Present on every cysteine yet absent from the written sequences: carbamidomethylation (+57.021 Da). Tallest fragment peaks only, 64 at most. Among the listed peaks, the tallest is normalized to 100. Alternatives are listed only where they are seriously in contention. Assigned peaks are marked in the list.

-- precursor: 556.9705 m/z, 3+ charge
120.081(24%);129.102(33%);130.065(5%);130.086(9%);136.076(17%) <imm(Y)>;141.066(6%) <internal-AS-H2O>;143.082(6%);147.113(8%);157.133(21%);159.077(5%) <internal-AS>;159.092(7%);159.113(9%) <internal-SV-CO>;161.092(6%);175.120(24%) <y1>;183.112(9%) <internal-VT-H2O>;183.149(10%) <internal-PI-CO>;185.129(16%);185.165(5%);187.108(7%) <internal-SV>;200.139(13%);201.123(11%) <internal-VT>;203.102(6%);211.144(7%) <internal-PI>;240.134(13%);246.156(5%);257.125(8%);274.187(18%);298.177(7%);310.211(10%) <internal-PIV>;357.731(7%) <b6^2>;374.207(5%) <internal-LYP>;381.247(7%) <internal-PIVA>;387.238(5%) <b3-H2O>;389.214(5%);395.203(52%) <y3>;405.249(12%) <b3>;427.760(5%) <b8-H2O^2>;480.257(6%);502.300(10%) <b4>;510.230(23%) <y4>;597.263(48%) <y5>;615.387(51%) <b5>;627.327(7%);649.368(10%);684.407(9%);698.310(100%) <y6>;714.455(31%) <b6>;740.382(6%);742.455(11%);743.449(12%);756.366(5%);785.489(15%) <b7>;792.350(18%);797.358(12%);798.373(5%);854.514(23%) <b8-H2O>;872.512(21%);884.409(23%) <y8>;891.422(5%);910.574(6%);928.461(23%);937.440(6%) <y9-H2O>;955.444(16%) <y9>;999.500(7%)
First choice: KLYPIVASVTSDGYR
Certainty: 0.99
Molecular formula: C76H121N19O23; Calculated monoisotopic mass: 1667.8883 Da; Matched intensity: 59%; Bond coverage: 10 of 14; Neutral mass: 1667.890 Da; Order not shown by the fragments: K1-Y3, S8-V9, G13-Y14

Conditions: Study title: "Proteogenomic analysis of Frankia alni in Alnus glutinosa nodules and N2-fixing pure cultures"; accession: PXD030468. Organism: Frankia alni. Pellets lysed in LDS buffer with bead-beating, short SDS-PAGE, single-band in-gel reduction, iodoacetamide alkylation and trypsin digestion. NanoLC C18 60 min gradient on a Q Exactive HF, Top20 data-dependent acquisition, spectral counting. Recorded for this sample: strain: ACN14a. Proteolysis: trypsin. Instrument used: Q Exactive HF.